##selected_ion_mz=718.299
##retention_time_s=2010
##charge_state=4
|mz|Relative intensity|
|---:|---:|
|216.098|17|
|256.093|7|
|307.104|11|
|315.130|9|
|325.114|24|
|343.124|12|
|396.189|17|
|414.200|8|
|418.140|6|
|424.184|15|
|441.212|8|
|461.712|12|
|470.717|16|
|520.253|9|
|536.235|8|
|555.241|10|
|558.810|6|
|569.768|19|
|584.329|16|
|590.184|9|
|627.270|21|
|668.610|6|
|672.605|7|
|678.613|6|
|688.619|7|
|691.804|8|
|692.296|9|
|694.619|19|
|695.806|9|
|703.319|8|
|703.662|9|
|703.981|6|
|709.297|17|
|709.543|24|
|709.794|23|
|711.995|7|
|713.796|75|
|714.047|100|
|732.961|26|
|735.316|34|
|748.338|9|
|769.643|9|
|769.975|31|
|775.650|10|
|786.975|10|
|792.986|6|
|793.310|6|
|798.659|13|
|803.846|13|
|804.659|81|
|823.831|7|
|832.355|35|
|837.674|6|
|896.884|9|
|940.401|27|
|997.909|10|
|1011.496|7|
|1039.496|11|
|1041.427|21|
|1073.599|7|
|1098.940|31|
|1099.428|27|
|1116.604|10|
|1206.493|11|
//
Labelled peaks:
- 569.768: y10²⁺
- 691.804: y12²⁺
- 735.316: y13²⁺
- 803.846: y14²⁺
- 536.235: y14³⁺
- 832.355: y15²⁺
- 555.241: y15³⁺
- 896.884: y16²⁺
- 940.401: y17²⁺
- 997.909: y18²⁺
- 1041.427: y19²⁺
- 694.619: y19³⁺
- 1098.940: y20²⁺
- 732.961: y20³⁺
- 775.650: y21³⁺
- 1206.493: y22²⁺
- 804.659: y22³⁺
- 837.674: y23³⁺
- 769.643: b21³⁺
- 798.659: b22³⁺
- 748.338: y7-H2O
- 256.093: b3-NH3
- 343.124: b4-NH3
- 441.212: b5-H2O
- 713.796: prec-H2O⁴⁺
- 714.047: prec-NH3⁴⁺
- 216.098: int SQ
Ranking:
- QGSSVSQDSDSEGHSEDSERW[Oxidation]SGSASR	65%
- another sequence or form	35%
Neutral mass: 2869.167 Da

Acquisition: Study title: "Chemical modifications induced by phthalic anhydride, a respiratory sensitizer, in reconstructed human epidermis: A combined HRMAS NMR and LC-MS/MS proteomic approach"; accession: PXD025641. Sampled organism(s): Homo sapiens. Sample details: material: reconstructed human epidermis. Digest: trypsin. Acquisition instrument: Q Exactive HF.